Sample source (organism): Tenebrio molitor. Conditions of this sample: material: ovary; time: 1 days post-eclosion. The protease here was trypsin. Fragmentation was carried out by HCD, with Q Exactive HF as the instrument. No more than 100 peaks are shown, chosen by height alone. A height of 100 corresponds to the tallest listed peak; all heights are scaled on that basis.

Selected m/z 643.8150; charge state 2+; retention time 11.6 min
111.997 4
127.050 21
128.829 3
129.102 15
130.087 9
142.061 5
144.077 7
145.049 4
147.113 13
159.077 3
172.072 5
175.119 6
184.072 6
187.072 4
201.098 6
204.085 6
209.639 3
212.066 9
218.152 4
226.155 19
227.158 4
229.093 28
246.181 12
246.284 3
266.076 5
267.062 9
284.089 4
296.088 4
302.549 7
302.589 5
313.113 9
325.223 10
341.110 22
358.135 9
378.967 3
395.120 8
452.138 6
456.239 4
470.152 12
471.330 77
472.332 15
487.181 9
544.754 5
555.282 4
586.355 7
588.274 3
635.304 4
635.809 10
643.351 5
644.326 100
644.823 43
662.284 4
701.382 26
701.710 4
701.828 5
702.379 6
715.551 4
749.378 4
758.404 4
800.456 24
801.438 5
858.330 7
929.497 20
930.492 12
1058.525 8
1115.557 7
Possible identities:
- (cam)-NGEEVDDPKVK (75%)
- something unlisted (25%)
Measured neutral mass: 1285.615 Da
Assigned peaks:
ion	m/z
y1-H2O	129.102
y1-NH3	130.087
a1	144.077
y1	147.113
internal GE-CO	159.077
b1	172.072
internal GE	187.072
a2	201.098
b2-NH3	212.066
internal PK	226.155
internal PK isotope	227.158
b2	229.093
y2	246.181
internal PKV	325.223
b3-NH3	341.110
b3	358.135
y8-H2O++	456.239
b4-NH3	470.152
y4	471.330
y4 isotope	472.332
b4	487.181
y5	586.355
precursor-NH3++	635.304
y6	701.382
y7	800.456
y8	929.497
y8 isotope	930.492
y9	1058.525
y10	1115.557